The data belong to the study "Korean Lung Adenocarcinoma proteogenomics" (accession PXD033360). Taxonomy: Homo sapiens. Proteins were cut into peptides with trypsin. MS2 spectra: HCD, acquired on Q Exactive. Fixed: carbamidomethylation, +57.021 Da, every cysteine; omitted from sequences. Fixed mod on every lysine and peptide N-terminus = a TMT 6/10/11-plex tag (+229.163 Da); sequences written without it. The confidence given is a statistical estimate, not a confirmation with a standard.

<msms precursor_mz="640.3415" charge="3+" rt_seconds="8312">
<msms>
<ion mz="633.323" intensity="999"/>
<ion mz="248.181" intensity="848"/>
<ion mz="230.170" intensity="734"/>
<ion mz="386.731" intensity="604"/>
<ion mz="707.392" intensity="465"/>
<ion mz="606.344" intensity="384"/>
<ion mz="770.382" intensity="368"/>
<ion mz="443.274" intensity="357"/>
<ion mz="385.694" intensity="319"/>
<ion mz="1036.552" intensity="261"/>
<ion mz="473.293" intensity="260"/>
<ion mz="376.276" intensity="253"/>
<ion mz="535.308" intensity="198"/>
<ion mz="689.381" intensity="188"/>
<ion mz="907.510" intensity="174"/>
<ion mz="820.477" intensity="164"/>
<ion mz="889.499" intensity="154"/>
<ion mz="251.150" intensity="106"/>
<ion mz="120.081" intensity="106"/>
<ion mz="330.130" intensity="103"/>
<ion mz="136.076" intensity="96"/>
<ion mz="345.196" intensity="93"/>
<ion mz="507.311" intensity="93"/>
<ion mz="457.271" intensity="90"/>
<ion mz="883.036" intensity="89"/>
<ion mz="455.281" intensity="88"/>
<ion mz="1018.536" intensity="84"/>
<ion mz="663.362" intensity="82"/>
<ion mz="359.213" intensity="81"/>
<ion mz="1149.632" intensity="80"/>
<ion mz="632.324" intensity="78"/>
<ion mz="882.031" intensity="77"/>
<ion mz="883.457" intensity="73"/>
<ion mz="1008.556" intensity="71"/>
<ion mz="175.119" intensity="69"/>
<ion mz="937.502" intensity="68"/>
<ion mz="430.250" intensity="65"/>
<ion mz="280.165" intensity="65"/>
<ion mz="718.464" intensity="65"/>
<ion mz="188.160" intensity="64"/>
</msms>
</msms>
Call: GTFATLSELHCD[Dehydrated]K (confidence 90%)
Modified residues: dehydration on D12 | Chemical formula: C79[13C]8H137N19[15N]2O25S | Explained intensity: 65% | Bond coverage: 10 of 12 | Protein: Hemoglobin subunit beta (HBB, P68871) | Precursor neutral mass: 1918.003 Da | Residues whose order the peaks leave open: G1-F3
Fragment ions:
y3: 633.323
tag ion: 230.170
b5: 707.392
b4: 606.344
y4: 770.382
y4^2: 385.694
b8: 1036.552
y2: 473.293
y1: 376.276
b3: 535.308
b5-H2O: 689.381
b7: 907.510
b6: 820.477
b7-H2O: 889.499
int(LH): 251.150
imm F: 120.081
a3: 507.311
y2-H2O: 455.281
b8-H2O: 1018.536
b9: 1149.632
y5: 883.457
a8: 1008.556